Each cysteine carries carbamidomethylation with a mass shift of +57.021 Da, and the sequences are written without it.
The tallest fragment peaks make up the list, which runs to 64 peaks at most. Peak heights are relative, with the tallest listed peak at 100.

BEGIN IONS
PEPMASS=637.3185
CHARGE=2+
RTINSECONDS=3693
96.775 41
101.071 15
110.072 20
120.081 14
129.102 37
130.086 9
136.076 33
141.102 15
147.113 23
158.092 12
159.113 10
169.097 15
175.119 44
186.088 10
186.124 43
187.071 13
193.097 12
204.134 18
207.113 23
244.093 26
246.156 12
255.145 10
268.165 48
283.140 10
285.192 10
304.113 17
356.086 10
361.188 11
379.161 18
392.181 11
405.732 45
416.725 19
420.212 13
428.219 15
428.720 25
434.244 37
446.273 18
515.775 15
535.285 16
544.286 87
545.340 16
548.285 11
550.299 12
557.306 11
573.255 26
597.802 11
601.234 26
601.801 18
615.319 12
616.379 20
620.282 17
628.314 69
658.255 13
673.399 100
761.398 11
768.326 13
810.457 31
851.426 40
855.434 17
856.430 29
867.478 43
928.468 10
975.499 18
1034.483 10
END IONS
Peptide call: ADGYGHGAVTVAR [99%]
PTMs: none
Formula: C54H84N18O18
Calculated mass: 1272.6211 Da
Mass error: +1.1 ppm
Matched intensity: 49%
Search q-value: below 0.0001
Precursor neutral mass: 1272.622 Da
Stretches of unproven order: T10-V11
Peak assignments: 175.119 (y1 +R); 246.156 (y2 +A); 446.273 (y4 +TV); 545.340 (y5 +V); 616.379 (y6 +A); 673.399 (y7 +G); 810.457 (y8 +H); 405.732 (y8^2); 867.478 (y9 +G); 434.244 (y9^2); 515.775 (y10^2 +Y); 544.286 (y11^2 +G); 601.801 (y12^2 +D); 187.071 (b2 +AD); 244.093 (b3 +G); 601.234 (b6 +YGH); 658.255 (b7 +G); 158.092 (y1-17); 535.285 (y11-18^2); 628.314 (prec-18^2); 110.072 (imm. H); 136.076 (imm. Y)

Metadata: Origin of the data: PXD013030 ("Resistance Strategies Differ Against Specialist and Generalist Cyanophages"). Recorded for this sample: organism: Synechococcus; treatment: cyanophage infection. The peptides come from proteins digested with trypsin. Acquisition: HCD on Q Exactive.